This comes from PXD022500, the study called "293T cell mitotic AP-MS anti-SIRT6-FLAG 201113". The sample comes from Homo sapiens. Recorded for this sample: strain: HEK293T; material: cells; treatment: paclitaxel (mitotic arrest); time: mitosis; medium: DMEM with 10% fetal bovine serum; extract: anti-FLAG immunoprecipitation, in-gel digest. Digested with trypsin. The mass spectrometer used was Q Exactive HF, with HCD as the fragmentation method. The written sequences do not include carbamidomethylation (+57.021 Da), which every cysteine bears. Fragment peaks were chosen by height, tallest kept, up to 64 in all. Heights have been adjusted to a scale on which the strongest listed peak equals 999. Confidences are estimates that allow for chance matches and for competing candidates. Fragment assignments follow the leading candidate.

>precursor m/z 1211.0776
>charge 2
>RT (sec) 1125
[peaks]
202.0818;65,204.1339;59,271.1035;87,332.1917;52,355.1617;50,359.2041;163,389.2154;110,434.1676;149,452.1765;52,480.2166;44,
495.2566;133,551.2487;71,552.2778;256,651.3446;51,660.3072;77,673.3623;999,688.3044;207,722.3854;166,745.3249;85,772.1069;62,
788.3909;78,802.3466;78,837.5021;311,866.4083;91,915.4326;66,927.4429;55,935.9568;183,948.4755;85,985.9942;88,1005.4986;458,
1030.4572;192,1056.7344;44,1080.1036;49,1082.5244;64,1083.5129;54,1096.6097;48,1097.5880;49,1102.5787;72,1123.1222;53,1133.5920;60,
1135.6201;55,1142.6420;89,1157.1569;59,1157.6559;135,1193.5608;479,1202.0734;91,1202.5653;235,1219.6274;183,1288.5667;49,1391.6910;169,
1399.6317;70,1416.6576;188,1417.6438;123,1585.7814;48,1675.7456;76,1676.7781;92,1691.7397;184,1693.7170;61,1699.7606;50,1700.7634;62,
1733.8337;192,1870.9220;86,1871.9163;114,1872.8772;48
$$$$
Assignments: no assignments
Sequence: no confident match